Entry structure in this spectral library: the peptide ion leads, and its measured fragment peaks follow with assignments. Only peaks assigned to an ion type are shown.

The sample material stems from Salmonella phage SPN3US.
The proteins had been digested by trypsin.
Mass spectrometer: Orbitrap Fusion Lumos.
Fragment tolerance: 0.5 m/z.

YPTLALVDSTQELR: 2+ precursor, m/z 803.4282
Mz 175.1 Int 43 <y1+>, Mz 233.2 Int 51 <a2+>, Mz 261.2 Int 50 <b2+>, Mz 362.2 Int 45 <b3+>, Mz 447.3 Int 40 <a4+>
Mz 733.4 Int 61 <y6+>, Mz 848.4 Int 81 <y7+>, Mz 947.5 Int 72 <y8+>, Mz 1060.6 Int 55 <y9+>, Mz 1061.5 Int 100 <b10+>
Mz 1131.5 Int 45 <y10+>
Confidence: near certain, 99%

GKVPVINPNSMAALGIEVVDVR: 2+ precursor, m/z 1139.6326
Mz 169.1 Int 24 <b2-NH3+>, Mz 175.2 Int 21 <y1+>, Mz 186.1 Int 27 <b2+>, Mz 267.1 Int 25 <b3-H2O+>, Mz 274.1 Int 100 <y2+>
Mz 285.1 Int 34 <b3+>, Mz 382.3 Int 18 <b4+>, Mz 389.2 Int 12 <y3+>, Mz 453.2 Int 14 <a5+>, Mz 481.3 Int 22 <b5+>
Mz 566.4 Int 18 <a6+>, Mz 594.4 Int 43 <b6+>, Mz 708.4 Int 20 <b7+>, Mz 716.5 Int 15 <y6+>, Mz 886.4 Int 28 <y8+>
Mz 997.5 Int 47 <y19++>, Mz 999.6 Int 26 <y9+>, Mz 1070.6 Int 13 <y10+>, Mz 1130.7 Int 15 <prec-H2O++>, Mz 1570.7 Int 21 <y15+>
Confidence: near certain, 99%

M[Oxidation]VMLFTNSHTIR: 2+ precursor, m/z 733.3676
Mz 110.1 Int 18 <H immonium>, Mz 175.2 Int 18 <y1+>, Mz 219.2 Int 93 <a2+>, Mz 247.1 Int 69 <b2+>, Mz 378.2 Int 92 <b3+>
Mz 389.3 Int 14 <y3+>, Mz 488.3 Int 11 <y8++>, Mz 491.3 Int 12 <b4+>, Mz 526.4 Int 11 <y4+>, Mz 601.5 Int 11 <y10-H2O++>
Mz 610.5 Int 16 <y10++ or a5+>, Mz 613.4 Int 13 <y5+>, Mz 724.7 Int 20 <prec-H2O++>, Mz 727.5 Int 23 <y6+>, Mz 828.5 Int 58 <y7+>
Mz 975.5 Int 100 <y8+>, Mz 976.5 Int 19 <y8+ M+1>, Mz 1088.6 Int 56 <y9+>, Mz 1089.6 Int 10 <y9+ M+1>, Mz 1219.6 Int 50 <y10+>
Confidence: near certain, 99%